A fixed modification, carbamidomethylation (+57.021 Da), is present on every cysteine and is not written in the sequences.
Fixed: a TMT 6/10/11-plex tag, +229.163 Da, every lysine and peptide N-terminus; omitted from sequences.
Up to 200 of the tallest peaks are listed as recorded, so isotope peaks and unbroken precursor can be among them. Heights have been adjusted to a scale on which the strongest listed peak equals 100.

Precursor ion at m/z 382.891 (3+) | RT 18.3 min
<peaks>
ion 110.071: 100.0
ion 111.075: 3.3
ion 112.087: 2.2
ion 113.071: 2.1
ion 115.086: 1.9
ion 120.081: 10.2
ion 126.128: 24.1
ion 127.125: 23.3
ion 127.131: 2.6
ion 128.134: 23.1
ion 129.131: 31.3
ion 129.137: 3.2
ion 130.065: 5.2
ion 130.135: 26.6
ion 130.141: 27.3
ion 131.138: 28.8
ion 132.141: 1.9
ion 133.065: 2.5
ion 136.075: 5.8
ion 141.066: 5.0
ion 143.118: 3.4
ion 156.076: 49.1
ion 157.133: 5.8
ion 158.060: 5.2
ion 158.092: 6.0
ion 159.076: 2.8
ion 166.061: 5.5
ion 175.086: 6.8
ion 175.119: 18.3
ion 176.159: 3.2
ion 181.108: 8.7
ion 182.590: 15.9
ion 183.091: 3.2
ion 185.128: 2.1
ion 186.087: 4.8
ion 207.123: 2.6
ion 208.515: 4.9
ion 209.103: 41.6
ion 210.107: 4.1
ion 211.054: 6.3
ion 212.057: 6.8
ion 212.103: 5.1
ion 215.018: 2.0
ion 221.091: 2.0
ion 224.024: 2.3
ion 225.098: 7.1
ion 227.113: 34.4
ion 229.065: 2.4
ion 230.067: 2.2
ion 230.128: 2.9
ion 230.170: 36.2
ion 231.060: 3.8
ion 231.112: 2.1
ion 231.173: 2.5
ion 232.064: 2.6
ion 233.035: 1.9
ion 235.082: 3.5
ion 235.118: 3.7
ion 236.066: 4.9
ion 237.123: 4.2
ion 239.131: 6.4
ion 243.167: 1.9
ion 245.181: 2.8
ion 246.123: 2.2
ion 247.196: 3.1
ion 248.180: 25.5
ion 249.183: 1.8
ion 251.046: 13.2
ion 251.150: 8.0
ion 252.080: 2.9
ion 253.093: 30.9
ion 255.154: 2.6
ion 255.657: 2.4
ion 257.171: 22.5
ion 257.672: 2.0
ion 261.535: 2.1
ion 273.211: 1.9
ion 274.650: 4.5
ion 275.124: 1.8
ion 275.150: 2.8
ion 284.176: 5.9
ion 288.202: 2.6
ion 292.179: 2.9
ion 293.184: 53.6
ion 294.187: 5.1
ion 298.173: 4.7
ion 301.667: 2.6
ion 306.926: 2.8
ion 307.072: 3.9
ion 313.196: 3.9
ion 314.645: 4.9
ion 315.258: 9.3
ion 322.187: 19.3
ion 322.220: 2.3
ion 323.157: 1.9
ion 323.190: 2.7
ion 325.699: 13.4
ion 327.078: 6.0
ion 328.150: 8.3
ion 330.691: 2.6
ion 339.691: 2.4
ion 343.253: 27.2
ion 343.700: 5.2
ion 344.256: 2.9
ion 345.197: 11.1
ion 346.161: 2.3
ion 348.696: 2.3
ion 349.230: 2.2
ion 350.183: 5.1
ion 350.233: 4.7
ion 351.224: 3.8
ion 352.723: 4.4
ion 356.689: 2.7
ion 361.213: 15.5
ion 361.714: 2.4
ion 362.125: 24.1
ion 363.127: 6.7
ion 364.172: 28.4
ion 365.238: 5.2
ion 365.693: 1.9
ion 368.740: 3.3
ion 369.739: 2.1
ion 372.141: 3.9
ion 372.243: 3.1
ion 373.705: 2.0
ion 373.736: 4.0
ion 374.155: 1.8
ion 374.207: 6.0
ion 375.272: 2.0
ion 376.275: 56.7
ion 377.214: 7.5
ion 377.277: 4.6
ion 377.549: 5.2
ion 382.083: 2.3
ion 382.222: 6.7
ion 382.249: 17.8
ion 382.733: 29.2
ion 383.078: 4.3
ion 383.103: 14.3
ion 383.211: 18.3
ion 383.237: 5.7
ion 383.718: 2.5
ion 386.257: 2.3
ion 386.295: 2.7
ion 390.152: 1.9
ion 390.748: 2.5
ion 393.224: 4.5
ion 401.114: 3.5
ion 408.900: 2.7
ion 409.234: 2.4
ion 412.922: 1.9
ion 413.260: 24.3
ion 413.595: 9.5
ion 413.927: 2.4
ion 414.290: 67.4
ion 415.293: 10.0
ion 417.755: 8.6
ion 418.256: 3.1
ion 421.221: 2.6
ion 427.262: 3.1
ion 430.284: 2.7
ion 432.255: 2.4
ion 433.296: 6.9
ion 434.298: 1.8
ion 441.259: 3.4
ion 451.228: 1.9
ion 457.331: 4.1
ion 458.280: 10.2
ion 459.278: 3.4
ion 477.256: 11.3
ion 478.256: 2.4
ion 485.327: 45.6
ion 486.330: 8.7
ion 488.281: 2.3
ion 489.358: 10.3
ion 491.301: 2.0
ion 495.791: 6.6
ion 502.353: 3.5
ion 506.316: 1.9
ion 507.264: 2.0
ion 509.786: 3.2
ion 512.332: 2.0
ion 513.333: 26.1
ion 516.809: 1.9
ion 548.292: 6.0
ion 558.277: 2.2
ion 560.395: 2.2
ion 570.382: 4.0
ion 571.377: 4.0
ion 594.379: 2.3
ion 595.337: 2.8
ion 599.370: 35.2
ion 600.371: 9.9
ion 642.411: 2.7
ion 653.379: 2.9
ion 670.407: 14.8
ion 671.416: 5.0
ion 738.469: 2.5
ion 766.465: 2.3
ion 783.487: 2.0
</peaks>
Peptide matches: {"IAANALHAH": "99%"}
Modified residues: only the fixed ones | Elemental formula: C48[13C]4H84N15[15N]O13 | Matched intensity: 48% | Bonds covered: 8 of 8 | Measured neutral mass: 1145.651 Da | Residues the ladder does not order: none
Labelled peaks:
Imm-H: 110.071
b(2): 414.290
y(1): 156.076
b(3): 485.327
y(2)-H2O: 209.103
tag ion: 230.170
b(4): 599.370
y(2): 227.113
reporter ion: 129.131
reporter ion: 131.138
y(3): 364.172
reporter ion: 130.141
b(1): 343.253
reporter ion: 130.135
reporter ion: 126.128
reporter ion: 127.125
reporter ion: 128.134
internal-ALH: 322.187
y(3)++: 182.590
b(5): 670.407
y(4): 477.256
b(2) M+1: 415.293
b(4) M+1: 600.371
a(1): 315.258
b(3) M+1: 486.330
precursor-NH3+++: 377.214
y(4)++: 239.131
y(5): 548.292
precursor-NH3+++ M+1: 377.549
b(5) M+1: 671.416
internal-ALHA: 393.224
y(5)++: 274.650
y(2)-H2O M+1: 210.107
a(3): 457.331
a(4): 571.377
Imm-H M+1: 111.075
y(3)++ M+1: 183.091
reporter ion: 129.137
b(1) M+1: 344.256
b(5)-NH3: 653.379
y(5)++ M+1: 275.150
internal-ALH M+1: 323.190
a(2): 386.295
a(5): 642.411
reporter ion: 127.131
tag ion M+1: 231.173
y(4) M+1: 478.256
y(3)-H2O: 346.161
b(6)-NH3: 766.465
b(6): 783.487
reporter ion M+1: 132.141
y(6)-NH3++: 323.157

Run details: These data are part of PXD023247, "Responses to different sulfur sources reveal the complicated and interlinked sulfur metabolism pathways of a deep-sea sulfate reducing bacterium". Organism: Oceanidesulfovibrio marinus. Recorded for this sample: run type: fraction series; strain: CS1; material: cells. Peptides were generated by digestion with trypsin. Mass spectrometer: Q Exactive Plus. Fragmentation method: HCD.